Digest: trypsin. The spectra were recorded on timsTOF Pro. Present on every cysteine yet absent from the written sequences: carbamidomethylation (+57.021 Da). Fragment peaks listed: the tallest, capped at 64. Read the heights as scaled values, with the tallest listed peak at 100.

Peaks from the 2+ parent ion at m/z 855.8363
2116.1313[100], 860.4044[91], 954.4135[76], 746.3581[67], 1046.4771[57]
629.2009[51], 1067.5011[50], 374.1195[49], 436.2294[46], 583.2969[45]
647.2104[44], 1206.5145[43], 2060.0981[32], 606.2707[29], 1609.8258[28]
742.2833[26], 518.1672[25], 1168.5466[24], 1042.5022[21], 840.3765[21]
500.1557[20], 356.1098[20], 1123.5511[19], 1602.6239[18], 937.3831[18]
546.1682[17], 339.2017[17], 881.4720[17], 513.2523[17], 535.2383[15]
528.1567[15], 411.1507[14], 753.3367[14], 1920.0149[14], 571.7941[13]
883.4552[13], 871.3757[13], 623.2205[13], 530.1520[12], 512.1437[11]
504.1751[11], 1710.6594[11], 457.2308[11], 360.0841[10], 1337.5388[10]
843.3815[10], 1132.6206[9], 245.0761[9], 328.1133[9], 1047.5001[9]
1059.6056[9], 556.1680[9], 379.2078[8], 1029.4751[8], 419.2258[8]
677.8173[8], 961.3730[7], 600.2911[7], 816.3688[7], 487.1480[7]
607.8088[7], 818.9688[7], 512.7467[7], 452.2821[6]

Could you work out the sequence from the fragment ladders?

The neutral mass of the precursor (m/z 855.8363, 2+) is 1709.658 Da.

y ladder, starting at 19.018 for water plus a proton, read from the C-terminus:
y(n) 379.2078: +360.1900 = a stretch that the mass alone does not identify
y(n) 436.2294: +57.0216 = G
y(n) 583.2969: +147.0675 = F
y(n) 746.3581: +163.0612 = Y
y(n) 860.4044: +114.0463 = N
y(n) 1046.4771: +186.0727 = W
y(n) 1206.5145: +160.0374 = C(+57.02)
y(n) 1337.5388: +131.0243 = M
How far from the last y ion to MH+? 373.13 = a stretch that the mass alone does not identify

b series from the N-terminal end, starting value H+ (1.007):
b2 245.0761: +244.0688 = possibly D + E, or M(+15.99) + P (order not shown)
b3 374.1195: +129.0434 = E

From these steps alone: [244.0688]EMCWNYFG[360.1900].

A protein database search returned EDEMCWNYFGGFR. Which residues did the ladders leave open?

- ED: calculated 244.070, observed 244.0688
- GFR: calculated 360.191, observed 360.1900
Its calculated mass is 1709.660 Da, and the precursor gives 1709.658.

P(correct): 99%
Fragment assignments: 245.0761 = b2, 356.1098 = b3-H2O, 374.1195 = b3, 379.2078 = y3, 436.2294 = y4, 487.1480 = b4-H2O, 583.2969 = y5, 746.3581 = y6, 843.3815 = y7-NH3, 860.4044 = y7, 1046.4771 = y8, 1206.5145 = y9, 1337.5388 = y10, 1710.6594 = precursor